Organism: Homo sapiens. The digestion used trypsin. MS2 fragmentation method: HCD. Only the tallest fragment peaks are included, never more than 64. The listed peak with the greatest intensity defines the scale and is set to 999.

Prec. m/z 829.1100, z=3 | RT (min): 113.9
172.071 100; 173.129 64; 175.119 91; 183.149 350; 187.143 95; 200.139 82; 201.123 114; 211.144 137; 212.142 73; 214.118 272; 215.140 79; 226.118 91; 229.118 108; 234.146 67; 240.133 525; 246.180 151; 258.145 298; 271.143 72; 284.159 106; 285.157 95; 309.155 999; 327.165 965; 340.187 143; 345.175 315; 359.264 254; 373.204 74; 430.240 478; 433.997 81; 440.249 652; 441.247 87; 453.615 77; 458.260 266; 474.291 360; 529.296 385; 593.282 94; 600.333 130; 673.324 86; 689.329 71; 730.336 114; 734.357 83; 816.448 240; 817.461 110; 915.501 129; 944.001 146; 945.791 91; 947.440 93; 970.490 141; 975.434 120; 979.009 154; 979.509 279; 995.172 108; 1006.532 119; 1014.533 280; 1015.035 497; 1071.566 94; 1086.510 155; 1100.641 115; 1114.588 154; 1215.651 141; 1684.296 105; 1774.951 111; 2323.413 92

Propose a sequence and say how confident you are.
[Carbamyl]-LTSLAAALDENKDGKVNIDDLVK, 0.99

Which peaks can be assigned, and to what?
| m/z | ion |
|---|---|
| 246.18 | y2+ |
| 359.26 | y3+ |
| 474.29 | y4+ |
| 816.45 | y7+ |
| 915.50 | y8+ |
| 1100.64 | y10+ |
| 1215.65 | y11+ |
| 979.01 | y18++ |
| 1014.53 | y19++ |
| 1114.59 | y21++ |
| 258.15 | b2+ |
| 345.18 | b3+ |
| 458.26 | b4+ |
| 529.30 | b5+ |
| 600.33 | b6+ |
| 970.49 | y18-NH3++ |
| 240.13 | b2-H2O+ |
| 327.17 | b3-H2O+ |
| 440.25 | b4-H2O+ |
| 173.13 | SL-CO internal |
| 201.12 | SL internal |
| 214.12 | VN internal |
| 229.12 | LD internal |
| 979.51 | y18++ 13C |
| 1015.04 | y19++ 13C |

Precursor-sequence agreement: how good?
Calculated m/z 829.1097 implies an error of +0.4 ppm.

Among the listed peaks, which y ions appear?
y2, y3, y4, y7, y8, y10, y11, y18, y19 and y21.